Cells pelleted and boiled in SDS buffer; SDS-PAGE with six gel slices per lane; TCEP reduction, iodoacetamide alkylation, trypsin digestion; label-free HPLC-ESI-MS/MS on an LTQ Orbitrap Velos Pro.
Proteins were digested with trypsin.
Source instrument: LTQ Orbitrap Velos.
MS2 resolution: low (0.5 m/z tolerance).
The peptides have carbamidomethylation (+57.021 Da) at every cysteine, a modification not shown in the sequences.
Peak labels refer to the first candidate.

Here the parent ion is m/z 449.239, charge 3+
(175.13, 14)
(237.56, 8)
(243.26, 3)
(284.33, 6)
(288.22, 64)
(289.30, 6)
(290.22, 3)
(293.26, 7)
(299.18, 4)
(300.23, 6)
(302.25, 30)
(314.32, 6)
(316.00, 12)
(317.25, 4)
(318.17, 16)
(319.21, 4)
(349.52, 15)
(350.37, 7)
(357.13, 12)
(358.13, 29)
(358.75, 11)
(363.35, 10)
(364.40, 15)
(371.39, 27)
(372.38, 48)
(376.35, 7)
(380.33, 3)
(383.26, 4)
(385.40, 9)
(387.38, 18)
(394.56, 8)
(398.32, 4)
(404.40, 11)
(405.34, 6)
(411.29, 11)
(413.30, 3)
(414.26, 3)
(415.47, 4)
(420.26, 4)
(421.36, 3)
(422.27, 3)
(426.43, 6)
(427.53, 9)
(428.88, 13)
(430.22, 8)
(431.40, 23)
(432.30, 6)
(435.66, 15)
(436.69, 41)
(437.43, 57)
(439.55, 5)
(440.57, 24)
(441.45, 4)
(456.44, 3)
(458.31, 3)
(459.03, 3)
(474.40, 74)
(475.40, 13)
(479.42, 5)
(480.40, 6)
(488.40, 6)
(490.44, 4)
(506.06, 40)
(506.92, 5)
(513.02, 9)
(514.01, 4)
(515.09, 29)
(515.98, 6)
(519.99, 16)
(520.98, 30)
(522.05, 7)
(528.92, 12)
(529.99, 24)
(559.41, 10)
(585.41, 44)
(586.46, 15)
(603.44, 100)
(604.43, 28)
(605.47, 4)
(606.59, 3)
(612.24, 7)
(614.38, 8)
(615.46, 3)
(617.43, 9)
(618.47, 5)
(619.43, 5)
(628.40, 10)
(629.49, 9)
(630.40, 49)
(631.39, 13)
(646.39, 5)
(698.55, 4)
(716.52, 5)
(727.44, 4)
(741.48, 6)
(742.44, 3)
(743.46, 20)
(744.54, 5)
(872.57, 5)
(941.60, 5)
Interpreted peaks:
175.13 y1 +R
288.22 y2 +I
387.38 y3 +V
474.40 y4 +S
603.44 y5 +E
302.25 y5^2
716.52 y6 +I
358.75 y6^2
458.31 y8^2 +QA
515.09 y9^2 +L
318.17 b2 +DW[Oxidation]
431.40 b3 +L
559.41 b4 +Q
630.40 b5 +A
316.00 b5^2
743.46 b6 +I
372.38 b6^2
872.57 b7 +E
436.69 b7^2
529.99 b9^2 +SV
506.06 y9-H2O^2
300.23 b2-H2O
413.30 b3-H2O
363.35 b6-H2O^2
520.98 b9-H2O^2
432.30 b3 iso1
475.40 y4 iso1
604.43 y5 iso1
631.39 b5 iso1
744.54 b6 iso1
Match: DW[Oxidation]LQAIESVIR - 90%
PTMs: oxidation on W2; Molecular formula: C60H96N16O19; Monoisotopic mass: 1344.7038 Da; Order taken from the database: D1-W2